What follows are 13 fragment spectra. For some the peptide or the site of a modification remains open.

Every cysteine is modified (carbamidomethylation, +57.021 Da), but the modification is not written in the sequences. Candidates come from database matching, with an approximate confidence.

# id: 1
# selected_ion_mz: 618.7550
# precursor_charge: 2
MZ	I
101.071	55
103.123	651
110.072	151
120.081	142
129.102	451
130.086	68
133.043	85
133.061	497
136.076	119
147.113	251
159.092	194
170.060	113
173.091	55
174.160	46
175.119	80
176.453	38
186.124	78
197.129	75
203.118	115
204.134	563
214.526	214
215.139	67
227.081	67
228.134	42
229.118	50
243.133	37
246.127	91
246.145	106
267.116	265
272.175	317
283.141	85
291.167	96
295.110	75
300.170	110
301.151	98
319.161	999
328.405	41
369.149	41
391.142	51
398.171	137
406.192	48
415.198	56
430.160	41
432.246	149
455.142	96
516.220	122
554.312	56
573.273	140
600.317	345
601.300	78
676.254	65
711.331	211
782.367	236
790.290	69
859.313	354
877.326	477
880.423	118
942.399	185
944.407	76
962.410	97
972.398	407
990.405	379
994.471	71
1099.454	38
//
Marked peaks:
129.10  y1-H2O
267.12  a2
147.11  y1
782.37  y8
711.33  y7
942.40  y9
120.08  Imm-F
291.17  y3
455.14  b3
133.04  Imm-C(cam)
295.11  b2
130.09  y1-NH3
391.14  b3-CH4SO
406.19  y4
First choice: M[Oxidation]FCAGFTDGSK
Estimated confidence: good
Modified residues: oxidation on M1 | Formula: C52H77N13O18S2 | Monoisotopic mass: 1235.4951 Da | Intensity explained: 21% | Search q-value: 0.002

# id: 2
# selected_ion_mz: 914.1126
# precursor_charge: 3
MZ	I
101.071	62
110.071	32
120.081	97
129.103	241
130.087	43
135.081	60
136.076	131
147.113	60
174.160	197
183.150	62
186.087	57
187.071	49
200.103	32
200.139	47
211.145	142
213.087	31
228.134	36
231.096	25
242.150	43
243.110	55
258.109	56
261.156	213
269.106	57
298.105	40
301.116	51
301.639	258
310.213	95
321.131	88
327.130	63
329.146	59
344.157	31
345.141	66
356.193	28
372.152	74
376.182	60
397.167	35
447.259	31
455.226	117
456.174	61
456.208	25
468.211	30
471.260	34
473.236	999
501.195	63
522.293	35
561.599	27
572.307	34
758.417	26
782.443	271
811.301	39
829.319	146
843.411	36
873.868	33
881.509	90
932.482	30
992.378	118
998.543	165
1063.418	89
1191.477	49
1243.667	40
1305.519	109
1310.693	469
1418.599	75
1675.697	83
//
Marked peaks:
473.24  y4
782.44  y7
129.10  y1-H2O
261.16  y2
829.32  b7
211.15  internal-PL
136.08  Imm-Y
992.38  b8
455.23  y4-H2O
1305.52  b11
310.21  internal-IVP
881.51  y8
1063.42  b9
1675.70  b14
1418.60  b12
327.13  internal-PN[Deamidated]N
101.07  Imm-Q
183.15  internal-PL-CO
376.18  y3
147.11  y1
329.15  internal-QEA
269.11  b2
258.11  internal-QE
243.11  internal-QN
1191.48  b10
200.14  internal-NL-CO
130.09  y1-NH3
242.15  internal-LQ
811.30  b7-H2O
228.13  internal-NL
522.29  internal-PLVPN[Deamidated]
397.17  b3
572.31  y5
873.87  b15^2+
110.07  Imm-H
200.10  internal-AQ
213.09  internal-PN[Deamidated]
356.19  internal-QNL
456.21  y4-NH3
231.10  internal-TE
First choice: MHQDSTEYAQNLQEAIVPLVPN[Deamidated]NK
Estimated confidence: good
Lower-ranked matches: MHQDSTEYAQNLQEAIVPLVPNN[Deamidated]K - speculative
The doubt is over which residue is modified.
Modified residues: deamidation on N22 | Formula: C118H186N32O41S | Monoisotopic mass: 2739.3174 Da | Intensity explained: 66% | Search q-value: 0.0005

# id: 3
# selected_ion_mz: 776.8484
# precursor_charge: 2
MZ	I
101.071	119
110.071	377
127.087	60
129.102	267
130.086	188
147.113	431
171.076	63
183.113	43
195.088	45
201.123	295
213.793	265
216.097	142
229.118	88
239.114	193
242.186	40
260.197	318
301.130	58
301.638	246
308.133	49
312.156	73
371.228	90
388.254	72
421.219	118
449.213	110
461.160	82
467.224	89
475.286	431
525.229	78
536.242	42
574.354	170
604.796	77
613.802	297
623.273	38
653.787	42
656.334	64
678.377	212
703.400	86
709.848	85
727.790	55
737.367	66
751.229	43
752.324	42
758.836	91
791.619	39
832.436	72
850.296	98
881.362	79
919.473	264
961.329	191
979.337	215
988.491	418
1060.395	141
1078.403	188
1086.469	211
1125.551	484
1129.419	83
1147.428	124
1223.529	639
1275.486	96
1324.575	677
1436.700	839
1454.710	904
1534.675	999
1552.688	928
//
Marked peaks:
1552.69  parent
1324.58  y11
1223.53  y10
1125.55  y10-H3PO4
147.11  y1
475.29  y4
988.49  y9-H3PO4
110.07  Imm-H
260.20  y2
613.80  y11-H3PO4^2+
201.12  a2
129.10  y1-H2O
919.47  y8
979.34  b8
1086.47  y9
239.11  internal-TH
961.33  b8-H2O
1078.40  b9
130.09  y1-NH3
574.35  y5
216.10  internal-SQ
1060.40  b9-H2O
1147.43  b10-H2O
101.07  Imm-Q
449.21  b4-H2O
850.30  b7
1275.49  b11-H2O
371.23  y3-NH3
467.22  b4
229.12  b2
703.40  y6
881.36  b8-H3PO4
312.16  b3-H2O
832.44  y7
388.25  y3
752.32  b7-H3PO4
536.24  b5-H3PO4
653.79  y11-H2O^2+
242.19  y2-H2O
623.27  b6-H3PO4
First choice: EVTHS[Phospho]SEEVSQIK
Estimated confidence: firm
Modified residues: phosphorylation on S5 | Formula: C61H102N17O28P | Monoisotopic mass: 1551.6818 Da | Intensity explained: 66% | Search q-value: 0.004

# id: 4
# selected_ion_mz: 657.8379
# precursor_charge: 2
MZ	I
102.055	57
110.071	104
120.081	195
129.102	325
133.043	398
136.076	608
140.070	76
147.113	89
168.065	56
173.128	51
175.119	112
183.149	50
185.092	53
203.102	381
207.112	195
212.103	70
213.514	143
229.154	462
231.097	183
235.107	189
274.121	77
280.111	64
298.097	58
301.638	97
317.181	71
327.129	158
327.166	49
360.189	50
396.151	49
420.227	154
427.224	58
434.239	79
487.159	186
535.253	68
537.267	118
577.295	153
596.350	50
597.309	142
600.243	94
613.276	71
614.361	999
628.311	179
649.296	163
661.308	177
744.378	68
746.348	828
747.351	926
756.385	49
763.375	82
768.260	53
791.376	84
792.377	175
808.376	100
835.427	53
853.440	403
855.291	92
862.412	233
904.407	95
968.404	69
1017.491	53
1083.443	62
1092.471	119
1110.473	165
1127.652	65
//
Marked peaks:
853.44  y9
129.10  y1-H2O
120.08  Imm-F
147.11  y1
274.12  b3-H2O
317.18  y3
427.22  y9^2+
102.06  Imm-E
835.43  y9-H2O
756.39  y8
First choice: GFSGLPGPVGEP[Oxidation]GK
Estimated confidence: speculative

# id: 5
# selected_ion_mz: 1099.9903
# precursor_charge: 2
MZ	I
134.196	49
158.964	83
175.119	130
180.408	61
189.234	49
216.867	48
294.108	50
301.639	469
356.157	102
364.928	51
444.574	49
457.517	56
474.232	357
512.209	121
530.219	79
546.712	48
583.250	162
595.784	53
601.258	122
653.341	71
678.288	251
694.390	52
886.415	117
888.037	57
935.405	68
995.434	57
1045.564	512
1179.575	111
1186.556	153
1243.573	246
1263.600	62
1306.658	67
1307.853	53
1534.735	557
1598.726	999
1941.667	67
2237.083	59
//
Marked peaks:
1598.73  y16
1534.74  y16-CH4SO
474.23  y4
678.29  y6
1243.57  y12
583.25  b8-H2O
1186.56  y11
175.12  y1
601.26  b8
512.21  b7-H2O
1179.58  y12-CH4SO
356.16  internal-P[Oxidation]GGQ
530.22  b7
First choice: GEAGASGAP[Oxidation]GGQGPP[Oxidation]GLQGM[Oxidation]P[Oxidation]GER
Estimated confidence: speculative

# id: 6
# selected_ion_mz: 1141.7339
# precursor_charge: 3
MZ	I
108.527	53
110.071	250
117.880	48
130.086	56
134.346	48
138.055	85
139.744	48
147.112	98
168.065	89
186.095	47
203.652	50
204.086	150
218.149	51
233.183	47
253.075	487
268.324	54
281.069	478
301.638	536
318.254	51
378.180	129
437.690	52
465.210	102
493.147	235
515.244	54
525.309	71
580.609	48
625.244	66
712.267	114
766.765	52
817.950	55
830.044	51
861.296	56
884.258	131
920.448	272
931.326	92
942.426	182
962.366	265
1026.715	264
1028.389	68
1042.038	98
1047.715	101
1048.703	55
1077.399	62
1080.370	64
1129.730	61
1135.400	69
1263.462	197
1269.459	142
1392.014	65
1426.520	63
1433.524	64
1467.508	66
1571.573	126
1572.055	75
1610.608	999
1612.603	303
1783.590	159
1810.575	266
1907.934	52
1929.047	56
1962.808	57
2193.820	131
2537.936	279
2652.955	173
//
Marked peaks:
1610.61  y14
2537.94  y21
962.37  y8
110.07  Imm-H
1263.46  y11
2652.96  y22
1269.46  y21^2+
378.18  y3
712.27  y6
465.21  y4
147.11  y1
1135.40  parent-H2O^3+
625.24  y5
1080.37  b17^2+
1426.52  y12
1077.40  y9
130.09  y1-NH3
218.15  y2
First choice: CHPDMEDGCQ[Deamidated]HFCHPSYGEDSYSCSCAK with an M+1 precursor
Estimated confidence: good
Modified residues: deamidation on Q10 | Formula: C137H192N40O52S6 | Monoisotopic mass: 3421.1934 Da | Intensity explained: 36%

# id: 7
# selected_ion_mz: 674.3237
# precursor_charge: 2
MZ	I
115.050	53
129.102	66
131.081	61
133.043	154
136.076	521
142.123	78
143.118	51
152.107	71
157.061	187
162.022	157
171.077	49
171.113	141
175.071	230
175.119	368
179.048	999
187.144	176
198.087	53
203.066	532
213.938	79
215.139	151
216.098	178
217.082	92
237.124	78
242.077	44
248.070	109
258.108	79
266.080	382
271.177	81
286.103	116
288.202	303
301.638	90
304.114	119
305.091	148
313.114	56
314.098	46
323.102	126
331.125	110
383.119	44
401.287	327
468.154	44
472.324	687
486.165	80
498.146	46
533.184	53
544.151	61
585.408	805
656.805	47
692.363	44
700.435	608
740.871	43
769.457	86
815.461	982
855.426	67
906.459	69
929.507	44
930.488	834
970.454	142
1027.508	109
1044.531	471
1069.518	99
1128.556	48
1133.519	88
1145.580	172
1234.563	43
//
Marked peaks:
815.46  y7
930.49  y8
585.41  y5
472.32  y4
700.44  y6
203.07  b2
1044.53  y9
175.12  y1
401.29  y3
288.20  y2
175.07  a2
216.10  internal-TN
1145.58  y10
304.11  b3
286.10  b3-H2O
331.13  internal-DTN
1027.51  y9-NH3
217.08  internal-DT
271.18  y2-NH3
313.11  internal-DTN-H2O
198.09  internal-TN-H2O
533.18  b5
1128.56  y10-NH3
First choice: SDTNDN[Deamidated]DIALLR
Estimated confidence: firm
Modified residues: deamidation on N6 | Formula: C54H90N16O24 | Monoisotopic mass: 1346.6314 Da | Intensity explained: 59% | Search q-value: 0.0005

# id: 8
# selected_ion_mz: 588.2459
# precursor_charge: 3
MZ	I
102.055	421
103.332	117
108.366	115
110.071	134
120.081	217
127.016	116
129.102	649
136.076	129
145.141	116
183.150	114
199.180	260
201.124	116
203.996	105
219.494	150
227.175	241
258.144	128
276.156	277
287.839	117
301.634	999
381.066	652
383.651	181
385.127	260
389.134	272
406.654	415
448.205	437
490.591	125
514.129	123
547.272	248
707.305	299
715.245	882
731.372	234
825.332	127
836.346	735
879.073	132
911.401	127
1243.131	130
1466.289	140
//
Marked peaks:
715.25  b6
836.35  y7
129.10  y1-H2O
448.21  y4
102.06  Imm-E
406.65  b7^2+
707.31  y6
276.16  y2
385.13  b3
547.27  y5
110.07  Imm-H
258.14  y2-H2O
First choice: SCHSNEPLECVGDEK with an M+2 precursor
Estimated confidence: firm
Modified residues: only the fixed ones | Formula: C69H109N21O29S2 | Monoisotopic mass: 1759.7141 Da | Intensity explained: 49% | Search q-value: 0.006

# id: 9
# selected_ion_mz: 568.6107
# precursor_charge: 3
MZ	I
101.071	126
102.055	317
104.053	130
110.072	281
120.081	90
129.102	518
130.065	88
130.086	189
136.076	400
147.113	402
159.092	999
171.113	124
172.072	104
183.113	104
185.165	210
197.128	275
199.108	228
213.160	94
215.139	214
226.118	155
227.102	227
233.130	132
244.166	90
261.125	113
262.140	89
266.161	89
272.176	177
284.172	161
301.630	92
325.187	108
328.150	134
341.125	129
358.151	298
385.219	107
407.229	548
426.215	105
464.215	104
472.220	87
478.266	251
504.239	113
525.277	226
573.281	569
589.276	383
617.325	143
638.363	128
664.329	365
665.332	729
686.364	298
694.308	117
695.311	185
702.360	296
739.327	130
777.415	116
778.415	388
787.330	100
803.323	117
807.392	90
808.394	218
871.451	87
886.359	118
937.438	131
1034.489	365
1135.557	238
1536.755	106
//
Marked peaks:
573.28  y5
129.10  y1-H2O
147.11  y1
102.06  Imm-E
686.36  y6
110.07  Imm-H
130.09  y1-NH3
284.17  y2
104.05  Imm-M
739.33  b7-CH4SO
101.07  Imm-Q
886.36  b8-H2O
803.32  b7
385.22  y3
266.16  y2-H2O
472.22  b4
First choice: M[Oxidation]PQVSDETLIGMTHK with an M+1 precursor
Estimated confidence: tentative
Lower-ranked matches: MP[Oxidation]QVSDETLIGMTHK with an M+1 precursor - tentative
The doubt is over which residue is modified.

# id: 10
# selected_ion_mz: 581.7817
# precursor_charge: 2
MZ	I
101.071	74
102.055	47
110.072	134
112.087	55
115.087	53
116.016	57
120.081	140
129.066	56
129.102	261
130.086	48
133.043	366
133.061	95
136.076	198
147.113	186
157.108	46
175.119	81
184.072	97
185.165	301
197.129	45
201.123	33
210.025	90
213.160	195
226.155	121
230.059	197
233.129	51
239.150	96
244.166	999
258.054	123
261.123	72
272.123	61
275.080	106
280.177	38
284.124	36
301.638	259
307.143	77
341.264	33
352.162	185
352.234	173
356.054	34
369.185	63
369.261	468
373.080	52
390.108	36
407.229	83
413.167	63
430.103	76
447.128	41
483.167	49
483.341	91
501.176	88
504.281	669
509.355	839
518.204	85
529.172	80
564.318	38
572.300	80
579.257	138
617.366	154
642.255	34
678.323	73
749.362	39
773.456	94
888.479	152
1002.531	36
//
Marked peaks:
244.17  y2
504.28  y4
133.04  a1
129.10  y1-H2O
136.08  Imm-Y
147.11  y1
617.37  y5
888.48  y8
258.05  b2-NH3
226.16  y2-H2O
275.08  b2
773.46  y7
407.23  y3
529.17  b5-NH3
430.10  b4-NH3
272.12  internal-N[Deamidated]GV
373.08  b3-NH3
130.09  y1-NH3
447.13  b4
1002.53  y9
390.11  b3
642.26  b6-NH3
First choice: CNN[Deamidated]GVIPYPK
Estimated confidence: firm
Modified residues: deamidation on N3 | Formula: C51H79N13O16S | Monoisotopic mass: 1161.5488 Da | Intensity explained: 44% | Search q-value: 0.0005

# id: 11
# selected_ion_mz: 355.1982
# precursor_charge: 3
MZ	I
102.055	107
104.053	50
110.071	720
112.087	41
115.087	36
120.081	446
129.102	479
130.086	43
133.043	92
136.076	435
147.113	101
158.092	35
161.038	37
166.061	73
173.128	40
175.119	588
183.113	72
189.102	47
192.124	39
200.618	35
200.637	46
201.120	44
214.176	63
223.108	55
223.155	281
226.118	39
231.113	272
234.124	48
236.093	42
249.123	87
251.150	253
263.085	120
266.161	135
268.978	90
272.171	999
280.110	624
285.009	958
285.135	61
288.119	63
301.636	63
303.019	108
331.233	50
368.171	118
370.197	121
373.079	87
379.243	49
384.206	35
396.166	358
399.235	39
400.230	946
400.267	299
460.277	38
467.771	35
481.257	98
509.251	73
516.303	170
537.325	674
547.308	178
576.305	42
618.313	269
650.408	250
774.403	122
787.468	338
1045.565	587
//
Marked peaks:
272.17  y2
110.07  Imm-H
537.33  y4
175.12  y1
120.08  Imm-F
396.17  b3-H2O
787.47  y6
400.27  y3
223.16  internal-HI-CO
251.15  internal-HI
650.41  y5
516.30  internal-HIHK
266.16  internal-HK
774.40  b6-H2O
102.06  a1
249.12  a2
509.25  b4-H2O
285.14  internal-FH
379.24  internal-IHK
200.64  y3^2+
112.09  Imm-R-NH3
192.12  y3-NH3^2+
158.09  y1-NH3
467.77  y7^2+
First choice: EFHIHKPR
Estimated confidence: firm
Modified residues: none | Formula: C49H74N16O11 | Monoisotopic mass: 1062.5723 Da | Intensity explained: 48% | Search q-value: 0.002

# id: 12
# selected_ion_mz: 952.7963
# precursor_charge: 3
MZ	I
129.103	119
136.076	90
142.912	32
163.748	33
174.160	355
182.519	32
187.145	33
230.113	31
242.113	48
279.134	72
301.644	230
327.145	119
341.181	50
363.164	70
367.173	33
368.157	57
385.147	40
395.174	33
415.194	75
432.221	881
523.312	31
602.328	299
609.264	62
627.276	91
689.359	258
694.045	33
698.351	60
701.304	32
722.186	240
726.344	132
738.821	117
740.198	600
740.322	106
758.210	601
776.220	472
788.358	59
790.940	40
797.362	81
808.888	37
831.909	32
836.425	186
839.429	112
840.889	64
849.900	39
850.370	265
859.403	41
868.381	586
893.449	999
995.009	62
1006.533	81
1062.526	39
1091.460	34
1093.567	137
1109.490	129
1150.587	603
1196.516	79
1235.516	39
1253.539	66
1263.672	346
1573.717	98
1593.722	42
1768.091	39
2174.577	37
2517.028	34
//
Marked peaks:
893.45  y9
432.22  y4
1150.59  y12
868.38  b11
1263.67  y13
602.33  y6
850.37  b11-H2O
689.36  y7
836.43  y8
1093.57  y11
1109.49  b14
740.32  b9
1006.53  y10
1196.52  b15
415.19  y4-NH3
1253.54  b16
995.01  y22^2+
341.18  internal-PSGV
242.11  b3
1593.72  b20
First choice: GPSGESGPAGAP[Oxidation]GASGPSGVLGSLGFSGLP[Oxidation]GSR
Estimated confidence: speculative

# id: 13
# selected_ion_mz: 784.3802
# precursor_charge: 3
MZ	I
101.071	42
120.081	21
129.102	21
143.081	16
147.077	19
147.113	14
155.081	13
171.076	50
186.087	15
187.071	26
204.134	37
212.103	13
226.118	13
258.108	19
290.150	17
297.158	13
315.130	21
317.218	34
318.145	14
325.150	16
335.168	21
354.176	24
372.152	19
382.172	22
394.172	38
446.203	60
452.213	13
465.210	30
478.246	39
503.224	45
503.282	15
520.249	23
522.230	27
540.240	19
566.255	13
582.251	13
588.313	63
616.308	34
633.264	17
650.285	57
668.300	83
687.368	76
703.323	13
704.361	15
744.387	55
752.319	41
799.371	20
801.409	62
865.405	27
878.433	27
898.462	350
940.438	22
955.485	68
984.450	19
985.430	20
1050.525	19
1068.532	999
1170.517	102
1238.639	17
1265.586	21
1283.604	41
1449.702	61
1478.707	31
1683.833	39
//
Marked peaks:
1068.53  y12
898.46  y10
1170.52  b13
668.30  b8
687.37  y7
955.49  y11
801.41  y9
446.20  internal-P[Oxidation]GFQ
650.29  b8-H2O
744.39  y8
171.08  internal-P[Oxidation]G
503.22  internal-P[Oxidation]GFQG
101.07  Imm-Q
1283.60  b14
478.25  y11^2+
1683.83  y18
204.13  y2
616.31  internal-P[Oxidation]GFQGL
317.22  y3
522.23  b6-H2O
187.07  b2
354.18  internal-QGPA
382.17  internal-P[Oxidation]GPGG
120.08  Imm-F
1265.59  b14-H2O
315.13  b3
129.10  y1-H2O
985.43  b11
372.15  b4
540.24  b6
258.11  internal-EQ
1050.53  y12-H2O
1238.64  y14
325.15  internal-P[Oxidation]GPG
143.08  internal-P[Oxidation]G-CO
503.28  y5
186.09  internal-QG
147.11  y1
318.15  internal-P[Oxidation]GF
297.16  internal-PAGA
212.10  internal-GPG
226.12  internal-GPA
155.08  internal-GP
First choice: GEQGPAGAP[Oxidation]GFQGLP[Oxidation]GPGGP[Oxidation]AGELGK
Estimated confidence: fair

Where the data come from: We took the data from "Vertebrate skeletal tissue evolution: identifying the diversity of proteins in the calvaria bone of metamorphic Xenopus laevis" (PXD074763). The sample was prepared from Xenopus laevis. The protein sample was treated with trypsin for digestion. The experiment used Q Exactive HF-X as its mass spectrometer. Fragment m/z values are singly charged equivalents where a charge could be assigned, and as recorded otherwise.